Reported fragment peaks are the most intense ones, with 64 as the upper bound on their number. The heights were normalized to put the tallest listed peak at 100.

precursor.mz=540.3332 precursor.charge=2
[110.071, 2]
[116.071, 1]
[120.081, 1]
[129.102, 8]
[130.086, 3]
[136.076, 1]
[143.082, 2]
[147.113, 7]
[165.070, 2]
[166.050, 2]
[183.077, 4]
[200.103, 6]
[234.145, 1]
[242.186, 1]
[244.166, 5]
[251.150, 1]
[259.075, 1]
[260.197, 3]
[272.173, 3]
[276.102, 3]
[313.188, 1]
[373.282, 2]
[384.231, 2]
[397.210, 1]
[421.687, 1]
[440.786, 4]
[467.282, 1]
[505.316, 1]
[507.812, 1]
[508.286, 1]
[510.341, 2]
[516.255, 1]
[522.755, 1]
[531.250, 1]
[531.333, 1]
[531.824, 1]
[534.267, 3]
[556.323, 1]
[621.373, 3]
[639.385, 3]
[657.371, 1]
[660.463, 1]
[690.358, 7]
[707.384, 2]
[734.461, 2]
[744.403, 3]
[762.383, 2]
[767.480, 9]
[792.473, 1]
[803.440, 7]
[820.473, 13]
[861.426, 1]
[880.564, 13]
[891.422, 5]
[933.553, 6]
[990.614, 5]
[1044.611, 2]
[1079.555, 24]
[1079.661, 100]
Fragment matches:
147.113 → y1 +K
260.197 → y2 +L
373.282 → y3 +L
510.341 → y4 +H
639.385 → y5 +E
767.480 → y6 +K
880.564 → y7 +I
440.786 → y7(2+)
200.103 → b2 +AQ
313.188 → b3 +I
707.384 → b6 +KEH
820.473 → b7 +L
933.553 → b8 +L
467.282 → b8(2+)
129.102 → y1-H2O
130.086 → y1-NH3
242.186 → y2-H2O
621.373 → y5-H2O
990.614 → y8-H2O
183.077 → b2-NH3
690.358 → b6-NH3
803.440 → b7-NH3
792.473 → a7
531.333 → parent-H2O(2+)
531.824 → parent-NH3(2+)
1079.661 → parent
508.286 → internal IKEH
110.071 → immonium H
Sequences that fit:
  AQIKEHLLK - 99%
Modifications: none; Chemical formula: C49H86N14O13; Theoretical neutral mass: 1078.6499 Da; Precursor error: +1.8 ppm; Cleavages seen: 7 of 8; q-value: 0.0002; Source protein: Translation initiation factor eIF2B subunit epsilon (EIF2B5, Q13144); Observed mass: 1078.652 Da

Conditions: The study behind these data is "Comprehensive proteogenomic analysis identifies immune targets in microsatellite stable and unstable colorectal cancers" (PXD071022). organism=Homo sapiens. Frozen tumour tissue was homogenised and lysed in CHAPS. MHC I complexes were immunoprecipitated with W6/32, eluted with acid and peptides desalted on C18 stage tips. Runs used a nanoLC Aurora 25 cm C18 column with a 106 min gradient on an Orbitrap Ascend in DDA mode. Sample details: material: primary tumor tissue (colon); clinical group: colorectal adenocarcinoma; extract: HLA class I peptides (W6/32 immunoprecipitation). Protease digestion: not performed. The measurements were made on Orbitrap Ascend.